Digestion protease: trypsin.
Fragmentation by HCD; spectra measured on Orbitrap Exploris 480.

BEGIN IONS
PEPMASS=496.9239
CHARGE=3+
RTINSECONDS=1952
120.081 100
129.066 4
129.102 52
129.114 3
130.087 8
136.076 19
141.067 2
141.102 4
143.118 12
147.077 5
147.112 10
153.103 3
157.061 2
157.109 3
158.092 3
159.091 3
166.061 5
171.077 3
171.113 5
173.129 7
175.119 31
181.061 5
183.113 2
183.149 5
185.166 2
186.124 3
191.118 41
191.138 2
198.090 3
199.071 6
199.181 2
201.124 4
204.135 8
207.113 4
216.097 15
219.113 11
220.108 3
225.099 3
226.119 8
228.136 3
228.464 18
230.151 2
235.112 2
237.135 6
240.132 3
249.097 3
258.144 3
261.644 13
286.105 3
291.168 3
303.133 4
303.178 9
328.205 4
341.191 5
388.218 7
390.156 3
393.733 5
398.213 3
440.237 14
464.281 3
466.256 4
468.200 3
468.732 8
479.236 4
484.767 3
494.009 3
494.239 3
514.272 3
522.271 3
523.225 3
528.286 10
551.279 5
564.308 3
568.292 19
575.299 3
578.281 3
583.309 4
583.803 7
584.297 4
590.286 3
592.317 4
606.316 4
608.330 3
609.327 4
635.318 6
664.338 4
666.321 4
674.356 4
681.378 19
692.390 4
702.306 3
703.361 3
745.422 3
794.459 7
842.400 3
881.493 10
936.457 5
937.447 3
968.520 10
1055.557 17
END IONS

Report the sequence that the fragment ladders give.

The precursor sits at m/z 496.9239 with charge 3+, so the neutral mass is 1487.750 Da.

The y ladder begins at 19.018 (water plus a proton) and is read from the C-terminus:
y1 175.119: +156.101 = R
y2 303.178: +128.059 = Q
y3 440.237: +137.059 = H
y4 568.292: +128.055 = Q
y5 681.378: +113.086 = L/I
y6 794.459: +113.081 = L/I
y7 881.493: +87.034 = S
y8 968.520: +87.027 = S
y9 1055.557: +87.037 = S
Subtracting the last y ion from MH+: 433.20 = an unresolved gap

These singly charged ions give only part of the sequence: (433.20 Da)SSSLLQHQR. Leu and Ile weigh the same, so both are written L.

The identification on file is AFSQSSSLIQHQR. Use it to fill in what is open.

AFSQ accounts for the 433.20 gap (calc. 433.196).
Calculated mass 1487.748 Da; observed 1487.750 Da.

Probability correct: 0.99
Ion assignments: 120.081 [immonium F] | 191.118 [a2] | 175.119 [y1] | 568.292 [y4] | 681.378 [y5] | 1055.557 [y9] | 216.097 [int SQ] | 440.237 [y3] | 219.113 [b2] | 968.520 [y8] | 528.286 [y9^2] | 881.493 [y7] | 303.178 [y2] | 173.129 [int SL-CO] | 794.459 [y6] | 583.803 [y10-NH3^2] | 341.191 [y5^2] | 592.317 [y10^2] | 201.124 [int SL] | 583.309 [y10-H2O^2] | 157.109 [y1-H2O] | 129.114 [immonium R] | 158.092 [y1-NH3] | 484.767 [y8^2] | 183.113 [int SL-H2O]